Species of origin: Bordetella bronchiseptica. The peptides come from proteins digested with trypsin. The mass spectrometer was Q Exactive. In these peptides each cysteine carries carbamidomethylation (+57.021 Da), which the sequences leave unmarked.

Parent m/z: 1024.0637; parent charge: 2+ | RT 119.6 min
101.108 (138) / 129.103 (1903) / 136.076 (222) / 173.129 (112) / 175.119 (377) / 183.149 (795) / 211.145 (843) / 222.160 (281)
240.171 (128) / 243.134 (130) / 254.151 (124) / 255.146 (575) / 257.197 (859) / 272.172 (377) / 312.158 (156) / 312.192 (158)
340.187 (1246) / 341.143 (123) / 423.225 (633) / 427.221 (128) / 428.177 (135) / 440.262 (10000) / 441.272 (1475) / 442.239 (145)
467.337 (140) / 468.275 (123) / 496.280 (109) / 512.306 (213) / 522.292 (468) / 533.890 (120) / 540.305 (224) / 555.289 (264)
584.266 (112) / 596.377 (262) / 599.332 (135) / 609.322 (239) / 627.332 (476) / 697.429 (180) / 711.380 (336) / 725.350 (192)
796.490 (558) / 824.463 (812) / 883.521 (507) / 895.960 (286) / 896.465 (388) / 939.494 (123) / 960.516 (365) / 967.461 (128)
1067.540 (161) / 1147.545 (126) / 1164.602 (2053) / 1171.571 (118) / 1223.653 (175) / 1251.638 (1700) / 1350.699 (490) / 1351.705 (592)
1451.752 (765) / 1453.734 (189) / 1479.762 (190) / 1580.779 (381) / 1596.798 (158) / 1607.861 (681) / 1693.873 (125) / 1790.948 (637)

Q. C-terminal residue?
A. Arginine, i.e. R.

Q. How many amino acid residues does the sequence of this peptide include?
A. Its length is 19 residues.

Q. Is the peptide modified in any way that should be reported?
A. No reportable modification.

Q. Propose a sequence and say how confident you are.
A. KKPLETVSPQDLGVDPAPR
Confidence in the match: high

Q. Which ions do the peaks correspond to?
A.
101.11  a1+
175.12  y1+
183.15  int PL-CO
211.15  int PL
240.17  b2-NH3+
243.13  int LE
255.15  y2-NH3+
257.20  b2+
272.17  y2+
312.16  int VDP
340.19  int PLE
341.14  int PQD
428.18  int SPQD
440.26  y4+
467.34  b4+
540.31  int PLETV
555.29  y5+
596.38  b5+
627.33  int PLETVS
697.43  b6+
711.38  y7+
796.49  b7+
824.46  y8+
883.52  b8+
895.96  y17++
896.47  y17++ isotope
939.49  y9+
1067.54  y10+
1164.60  y11+
1223.65  b11+
1251.64  y12+
1350.70  y13+
1351.71  y13+ isotope
1451.75  y14+
1580.78  y15+
1607.86  b15+
1693.87  y16+
1790.95  y17+

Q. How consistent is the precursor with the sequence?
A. Calc. m/z 1024.0628, error +0.9 ppm.

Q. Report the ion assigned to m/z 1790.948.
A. The signal at m/z 1790.948 is annotated y17+: the last 17 residues (PLETVSPQDLGVDPAPR), charge 1+.

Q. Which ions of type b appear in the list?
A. b2, b4, b5, b6, b7, b8, b11 and b15.